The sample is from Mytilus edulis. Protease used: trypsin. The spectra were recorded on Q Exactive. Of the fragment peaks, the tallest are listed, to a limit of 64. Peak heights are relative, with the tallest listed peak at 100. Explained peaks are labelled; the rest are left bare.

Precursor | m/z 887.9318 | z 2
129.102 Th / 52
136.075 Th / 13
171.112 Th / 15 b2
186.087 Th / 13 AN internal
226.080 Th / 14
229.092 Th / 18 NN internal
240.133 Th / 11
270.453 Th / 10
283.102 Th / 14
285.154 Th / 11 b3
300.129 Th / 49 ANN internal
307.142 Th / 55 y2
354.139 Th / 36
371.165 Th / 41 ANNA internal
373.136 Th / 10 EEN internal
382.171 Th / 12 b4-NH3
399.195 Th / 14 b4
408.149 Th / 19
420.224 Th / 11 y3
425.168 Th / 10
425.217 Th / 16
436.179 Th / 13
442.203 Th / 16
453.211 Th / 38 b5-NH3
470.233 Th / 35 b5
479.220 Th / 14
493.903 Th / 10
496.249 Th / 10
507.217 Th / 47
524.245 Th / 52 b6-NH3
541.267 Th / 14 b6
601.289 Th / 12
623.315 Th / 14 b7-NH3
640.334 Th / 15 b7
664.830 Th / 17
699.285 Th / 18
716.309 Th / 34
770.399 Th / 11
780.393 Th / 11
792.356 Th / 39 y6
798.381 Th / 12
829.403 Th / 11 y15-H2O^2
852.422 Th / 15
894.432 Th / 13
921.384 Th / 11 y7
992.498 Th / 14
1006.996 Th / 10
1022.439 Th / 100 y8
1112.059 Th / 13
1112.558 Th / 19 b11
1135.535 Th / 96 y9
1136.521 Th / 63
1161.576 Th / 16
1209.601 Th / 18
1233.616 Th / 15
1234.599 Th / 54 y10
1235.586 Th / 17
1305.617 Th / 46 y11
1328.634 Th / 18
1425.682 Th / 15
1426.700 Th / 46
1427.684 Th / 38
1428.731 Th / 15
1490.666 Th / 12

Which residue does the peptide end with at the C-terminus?
It is cysteine (C).

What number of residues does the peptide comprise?
It has 16 residues.

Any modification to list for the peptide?
Yes. Modification(s): carbamidomethylation on C16.

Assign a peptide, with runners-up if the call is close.
#1 VANNAAVITEEENLKC[Carbamidomethyl]	confident

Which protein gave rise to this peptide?
TOR1AIP (MEDL_7376, A0A8S3Q991), residues 332 to 347.

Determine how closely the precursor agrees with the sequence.
Computed m/z 887.9356, giving -4.3 ppm error.

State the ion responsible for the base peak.
At m/z 1022.439: y8, corresponding to the last 8 residues (TEEENLKC), charge 1+.

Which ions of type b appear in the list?
b2, b3, b4, b5, b6, b7 and b11.